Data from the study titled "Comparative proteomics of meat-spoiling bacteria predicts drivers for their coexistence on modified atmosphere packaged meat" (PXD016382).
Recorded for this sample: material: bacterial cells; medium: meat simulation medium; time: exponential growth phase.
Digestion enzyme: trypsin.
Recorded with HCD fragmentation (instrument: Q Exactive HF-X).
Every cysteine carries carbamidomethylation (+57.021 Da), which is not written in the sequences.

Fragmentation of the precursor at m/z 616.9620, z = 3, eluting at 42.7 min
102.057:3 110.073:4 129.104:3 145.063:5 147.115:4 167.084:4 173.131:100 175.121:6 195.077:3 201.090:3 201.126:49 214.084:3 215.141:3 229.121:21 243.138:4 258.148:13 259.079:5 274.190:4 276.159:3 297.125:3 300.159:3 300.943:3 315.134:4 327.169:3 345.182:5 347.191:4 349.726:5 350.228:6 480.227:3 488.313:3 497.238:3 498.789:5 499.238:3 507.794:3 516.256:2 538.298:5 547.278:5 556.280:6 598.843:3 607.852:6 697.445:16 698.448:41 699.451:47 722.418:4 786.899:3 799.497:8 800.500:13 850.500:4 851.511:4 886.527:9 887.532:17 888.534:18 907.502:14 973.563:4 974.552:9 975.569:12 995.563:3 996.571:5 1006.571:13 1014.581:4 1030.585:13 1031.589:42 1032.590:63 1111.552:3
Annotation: y1 +K = 147.115 | y2 +E = 276.159 | y5 +AEA = 547.278 | y11 = 1111.552 | y11 2+ = 556.280 | y15 2+ = 786.899 | y1-H2O = 129.104 | y2-H2O = 258.148 | b2-H2O = 259.079 | a1 = 102.057 | immonium H = 110.073
Plausible peptides:
1) EM[Oxidation]TNFVHGADALAEAEK - strong
PTMs: oxidation on M2; Molecular formula: C78H121N21O29S; Theoretical neutral mass: 1847.8360 Da; Precursor mass error: +15.2 ppm; Matched intensity: 8%; Cleavages seen: 5 of 16; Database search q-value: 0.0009; Protein's organism: Carnobacterium divergens; Observed mass: 1847.864 Da
Further peaks fit a co-eluting peptide: VEVGQAIYVEK (2+), giving b2 = 229.121 | y4 = 538.298 | y6 = 722.418 | y8 = 907.502 | y9 = 1006.571